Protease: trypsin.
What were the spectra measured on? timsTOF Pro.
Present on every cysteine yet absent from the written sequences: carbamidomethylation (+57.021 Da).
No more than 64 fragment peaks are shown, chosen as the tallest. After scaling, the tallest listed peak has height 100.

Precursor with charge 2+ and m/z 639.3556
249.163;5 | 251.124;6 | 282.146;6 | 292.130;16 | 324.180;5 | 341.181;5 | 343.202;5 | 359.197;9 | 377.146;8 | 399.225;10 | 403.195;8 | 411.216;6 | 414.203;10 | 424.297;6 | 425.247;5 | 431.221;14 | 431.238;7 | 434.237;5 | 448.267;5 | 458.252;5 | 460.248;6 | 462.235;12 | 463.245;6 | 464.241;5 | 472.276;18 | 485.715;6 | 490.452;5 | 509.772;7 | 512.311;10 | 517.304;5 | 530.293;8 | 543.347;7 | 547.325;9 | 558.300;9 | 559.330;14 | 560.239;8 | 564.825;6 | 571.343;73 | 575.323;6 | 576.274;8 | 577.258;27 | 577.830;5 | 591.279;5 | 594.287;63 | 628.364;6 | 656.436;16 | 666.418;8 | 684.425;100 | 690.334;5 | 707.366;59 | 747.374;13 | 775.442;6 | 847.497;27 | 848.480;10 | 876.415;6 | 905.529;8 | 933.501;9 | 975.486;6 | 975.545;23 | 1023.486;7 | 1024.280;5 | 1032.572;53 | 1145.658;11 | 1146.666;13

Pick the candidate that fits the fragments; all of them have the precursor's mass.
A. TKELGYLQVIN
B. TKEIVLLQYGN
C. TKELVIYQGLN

C, TKELVIYQGLN. Matched fragment ions of the b and y series: 5 for A, 7 for B and 11 for C.

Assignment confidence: near certain, 99%
Matched peaks: 292.13: internal-YQ | 341.18: b3-H2O | 359.20: b3 | 414.20: y4-NH3 | 431.22: y4 | 462.24: internal-IYQG | 472.28: b4 | 543.35: a5 | 564.83: b10-NH3++ | 571.34: b5 | 577.26: y5-NH3 | 594.29: y5 | 656.44: a6 | 666.42: b6-H2O | 684.43: b6 | 690.33: y6-NH3 | 707.37: y6 | 847.50: b7 | 975.55: b8 | 1032.57: b9 | 1145.66: b10 | 1146.67: b10 isotope